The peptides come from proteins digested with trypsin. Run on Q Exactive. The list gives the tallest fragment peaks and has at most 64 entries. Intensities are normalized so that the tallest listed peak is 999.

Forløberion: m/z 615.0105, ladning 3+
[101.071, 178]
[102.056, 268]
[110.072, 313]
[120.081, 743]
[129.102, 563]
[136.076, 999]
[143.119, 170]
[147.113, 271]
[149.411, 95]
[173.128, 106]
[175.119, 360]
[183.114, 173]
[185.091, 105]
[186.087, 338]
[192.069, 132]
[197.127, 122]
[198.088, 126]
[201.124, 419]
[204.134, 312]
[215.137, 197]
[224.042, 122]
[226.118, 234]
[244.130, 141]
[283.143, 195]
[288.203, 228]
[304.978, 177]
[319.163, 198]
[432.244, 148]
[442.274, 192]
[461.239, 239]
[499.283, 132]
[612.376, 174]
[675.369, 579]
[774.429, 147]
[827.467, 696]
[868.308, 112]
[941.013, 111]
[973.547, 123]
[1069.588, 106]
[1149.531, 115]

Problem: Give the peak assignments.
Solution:
y1: 147.11
y2: 204.13
y3: 319.16
y4: 432.24
y7: 675.37
y8: 774.43
b4: 499.28
b5: 612.38
b7: 827.47
b9: 1069.59
y1-H2O: 129.10
b3-NH3²⁺: 185.09
internal VGS-H2O: 226.12
internal VGS: 244.13
imm(Q): 101.07
imm(E): 102.06

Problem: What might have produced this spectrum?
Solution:
  KQELLQSLEVGSVLDGK [0.99]